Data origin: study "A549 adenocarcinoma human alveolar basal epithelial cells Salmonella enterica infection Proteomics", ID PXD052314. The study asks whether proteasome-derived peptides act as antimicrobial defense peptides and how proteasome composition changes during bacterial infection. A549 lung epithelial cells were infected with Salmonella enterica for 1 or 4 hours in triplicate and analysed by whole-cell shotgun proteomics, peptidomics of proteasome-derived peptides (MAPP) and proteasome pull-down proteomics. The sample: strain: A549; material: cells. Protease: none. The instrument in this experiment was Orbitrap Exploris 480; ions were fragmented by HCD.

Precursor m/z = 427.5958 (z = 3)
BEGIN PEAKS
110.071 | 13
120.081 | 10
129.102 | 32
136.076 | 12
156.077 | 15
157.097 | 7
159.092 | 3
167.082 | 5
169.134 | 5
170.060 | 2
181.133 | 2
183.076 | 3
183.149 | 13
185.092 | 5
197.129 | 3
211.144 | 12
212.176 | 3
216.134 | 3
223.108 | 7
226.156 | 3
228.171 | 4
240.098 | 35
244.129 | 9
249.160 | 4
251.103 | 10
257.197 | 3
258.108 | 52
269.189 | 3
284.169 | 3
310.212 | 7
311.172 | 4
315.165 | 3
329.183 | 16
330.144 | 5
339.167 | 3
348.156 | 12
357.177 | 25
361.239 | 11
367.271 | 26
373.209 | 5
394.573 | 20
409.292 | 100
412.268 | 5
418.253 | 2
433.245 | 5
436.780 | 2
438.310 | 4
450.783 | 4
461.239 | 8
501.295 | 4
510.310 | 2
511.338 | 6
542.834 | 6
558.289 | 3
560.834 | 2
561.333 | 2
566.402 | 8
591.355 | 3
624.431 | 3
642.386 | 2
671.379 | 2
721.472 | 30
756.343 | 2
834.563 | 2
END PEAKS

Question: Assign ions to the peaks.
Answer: 721.47 (y6+) | 394.57 (y10+++) | 156.08 (y1+) | 110.07 (Imm-H) | 136.08 (Imm-Y) | 361.24 (y6++) | 542.83 (y9++) | 511.34 (y4+) | 412.27 (y3+) | 169.13 (a2+) | 197.13 (b2+) | 284.17 (y2+) | 624.43 (y5+) | 591.36 (y10++) | 834.56 (y7+)

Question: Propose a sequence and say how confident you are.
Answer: VPSYIPLVKKH
Match probability: 99%